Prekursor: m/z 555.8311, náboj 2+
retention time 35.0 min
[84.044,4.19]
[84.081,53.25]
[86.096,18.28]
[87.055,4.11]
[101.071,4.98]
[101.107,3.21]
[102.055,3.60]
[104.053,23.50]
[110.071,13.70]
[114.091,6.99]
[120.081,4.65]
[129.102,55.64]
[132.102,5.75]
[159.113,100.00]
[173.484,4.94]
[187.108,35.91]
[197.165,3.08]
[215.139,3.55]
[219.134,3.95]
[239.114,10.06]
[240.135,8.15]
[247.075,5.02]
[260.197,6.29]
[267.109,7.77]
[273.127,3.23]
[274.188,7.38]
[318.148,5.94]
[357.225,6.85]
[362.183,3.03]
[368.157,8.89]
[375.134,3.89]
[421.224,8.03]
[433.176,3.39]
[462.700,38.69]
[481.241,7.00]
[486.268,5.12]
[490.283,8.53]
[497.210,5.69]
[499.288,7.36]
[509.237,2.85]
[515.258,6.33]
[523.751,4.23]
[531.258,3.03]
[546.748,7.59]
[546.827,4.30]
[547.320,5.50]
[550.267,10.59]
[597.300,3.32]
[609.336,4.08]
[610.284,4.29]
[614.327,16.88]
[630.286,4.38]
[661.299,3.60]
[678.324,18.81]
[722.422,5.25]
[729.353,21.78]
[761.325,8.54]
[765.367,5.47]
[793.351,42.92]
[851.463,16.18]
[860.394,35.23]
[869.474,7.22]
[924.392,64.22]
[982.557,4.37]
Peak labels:
y1 132.102
y2 260.197
y7 869.474
y8 982.557
b5 609.336
b6 722.422
b7 851.463
b8^2 490.283
y1-18 114.091
a1 101.107
parent-18^2 546.827
parent-17^2 547.320
immonium E-18 84.044
immonium K-17 84.081
immonium L/I 86.096
immonium E 102.055
immonium H 110.071
Potential peptides:
1) KLTHELEKI (85%)
Chemical formula: C50H87N13O15; Precursor mass error: +2.9 ppm; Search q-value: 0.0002; Source protein: Girdin (CCDC88A, Q3V6T2); Protein positions: 927-935; Observed mass: 1109.648 Da
Likely also present: SVMDQEM[Oxidation]RV (2+, m/z 555.75): b2 187.108, y2 274.188, b3 318.148, y3 421.224, b4 433.176, y4 550.267, y5 678.324, y6 793.351, y7 924.392

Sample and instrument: The biological material was derived from Homo sapiens. Conditions of this sample: run type: fraction series; strain: SK-N-MC expressing HLA-A*02:01; material: cells; health: Ewing sarcoma; treatment: interferon gamma; dose: 100 IU/mL; time: 24 h; extract: HLA class I peptides (bb7.2 immunoprecipitation); fraction: 6. Protease digestion: not performed. Fragmentation by HCD; spectra measured on Orbitrap Fusion.